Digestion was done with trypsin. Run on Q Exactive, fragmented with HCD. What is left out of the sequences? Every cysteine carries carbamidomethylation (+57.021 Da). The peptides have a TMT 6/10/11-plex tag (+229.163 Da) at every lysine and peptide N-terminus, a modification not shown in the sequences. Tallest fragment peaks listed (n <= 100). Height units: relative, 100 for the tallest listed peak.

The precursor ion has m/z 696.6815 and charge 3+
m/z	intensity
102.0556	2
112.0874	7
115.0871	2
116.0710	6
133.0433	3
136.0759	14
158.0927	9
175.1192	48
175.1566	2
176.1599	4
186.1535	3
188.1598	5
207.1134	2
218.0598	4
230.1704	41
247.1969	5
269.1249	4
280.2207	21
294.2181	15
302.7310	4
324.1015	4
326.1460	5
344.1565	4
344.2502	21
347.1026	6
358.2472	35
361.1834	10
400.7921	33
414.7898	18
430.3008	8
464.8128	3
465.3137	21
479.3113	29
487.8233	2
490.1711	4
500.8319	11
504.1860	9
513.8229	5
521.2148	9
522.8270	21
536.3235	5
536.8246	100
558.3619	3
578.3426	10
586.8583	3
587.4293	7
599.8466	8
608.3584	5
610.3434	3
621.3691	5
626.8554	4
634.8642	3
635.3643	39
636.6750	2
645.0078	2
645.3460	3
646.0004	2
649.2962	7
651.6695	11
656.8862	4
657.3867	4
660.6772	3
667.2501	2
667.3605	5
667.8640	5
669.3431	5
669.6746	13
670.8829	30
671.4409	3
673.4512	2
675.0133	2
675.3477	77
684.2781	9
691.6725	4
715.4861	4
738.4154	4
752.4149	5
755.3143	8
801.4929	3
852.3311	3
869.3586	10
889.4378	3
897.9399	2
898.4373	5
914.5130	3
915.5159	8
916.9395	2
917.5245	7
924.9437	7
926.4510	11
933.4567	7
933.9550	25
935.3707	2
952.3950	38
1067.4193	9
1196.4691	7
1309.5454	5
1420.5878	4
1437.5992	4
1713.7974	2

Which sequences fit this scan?
KQLEDM[Oxidation]NAYCGER
Posterior probability: 0.99
Runners-up: n/a

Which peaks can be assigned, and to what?
175.1192 y_1 | 361.1834 y_3 | 521.2148 y_4 | 684.2781 y_5 | 755.3143 y_6 | 869.3586 y_7 | 587.4293 b_1 | 294.2181 b_1++ | 715.4861 b_2 | 358.2472 b_2++ | 414.7898 b_3++ | 479.3113 b_4++ | 536.8246 b_5++ | 610.3434 b_6++ | 667.3605 b_7++ | 158.0927 y_1-NH3 | 344.1565 y_3-NH3 | 504.1860 y_4-NH3 | 667.2501 y_5-NH3 | 852.3311 y_7-NH3 | 952.3950 y_8-CH4SO | 1067.4193 y_9-CH4SO | 1196.4691 y_10-CH4SO | 1309.5454 y_11-CH4SO | 1437.5992 y_12-CH4SO | 675.3477 p-CH4SO+++ | 347.1026 int CGE | 102.0556 imm E | 112.0874 imm R-NH3 | 133.0433 imm C(cam) | 136.0759 imm Y | 230.1704 intact tag | 667.8640 b_7++ M+1

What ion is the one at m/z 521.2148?
Assignment for m/z 521.2148: y_4, i.e. the last 4 residues (CGER), charge 1+.

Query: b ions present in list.
b1, b2, b3, b4, b5, b6 and b7.